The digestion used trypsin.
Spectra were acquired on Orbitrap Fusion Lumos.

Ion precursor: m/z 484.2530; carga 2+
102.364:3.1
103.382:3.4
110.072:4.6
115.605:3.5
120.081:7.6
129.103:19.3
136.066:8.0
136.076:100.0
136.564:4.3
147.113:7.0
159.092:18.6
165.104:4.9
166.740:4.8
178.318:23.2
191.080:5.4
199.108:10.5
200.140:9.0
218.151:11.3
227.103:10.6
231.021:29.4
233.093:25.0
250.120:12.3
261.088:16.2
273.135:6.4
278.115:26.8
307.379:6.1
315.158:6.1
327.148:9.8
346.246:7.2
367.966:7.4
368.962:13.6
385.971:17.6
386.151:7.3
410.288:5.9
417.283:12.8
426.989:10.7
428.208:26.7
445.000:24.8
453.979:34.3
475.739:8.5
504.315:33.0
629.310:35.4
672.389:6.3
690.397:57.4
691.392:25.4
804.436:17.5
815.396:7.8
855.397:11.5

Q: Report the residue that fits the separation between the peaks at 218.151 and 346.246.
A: Subtraction gives 128.095, which matches the residue mass of lysine (K) (128.095).

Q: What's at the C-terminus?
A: Lysine, symbol K.

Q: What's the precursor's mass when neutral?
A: Taking the proton mass 1.00728 off the m/z and then multiplying by 2 gives 966.491 Da.

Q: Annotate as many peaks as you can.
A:
m/z 147.113: y1 +K
m/z 218.151: y2 +A
m/z 346.246: y3 +K
m/z 417.283: y4 +A
m/z 504.315: y5 +S
m/z 690.397: y6 +W
m/z 804.436: y7 +N
m/z 278.115: b2 +YN
m/z 129.103: y1-H2O
m/z 200.140: y2-H2O
m/z 672.389: y6-H2O
m/z 261.088: b2-NH3
m/z 250.120: a2
m/z 475.739: precursor-NH3^2+
m/z 136.076: immonium Y
m/z 159.092: immonium W

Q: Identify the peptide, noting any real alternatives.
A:
#1 YNWSAKAK (almost certain, 99%)

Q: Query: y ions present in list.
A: y1, y2, y3, y4, y5, y6 and y7.

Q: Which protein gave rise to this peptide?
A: Large ribosomal subunit protein eL37 (RPL37, P61927), residues 47 to 54.

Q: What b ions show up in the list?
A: b2.

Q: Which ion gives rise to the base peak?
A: That's immonium Y at m/z 136.076, in other words the immonium ion of tyrosine.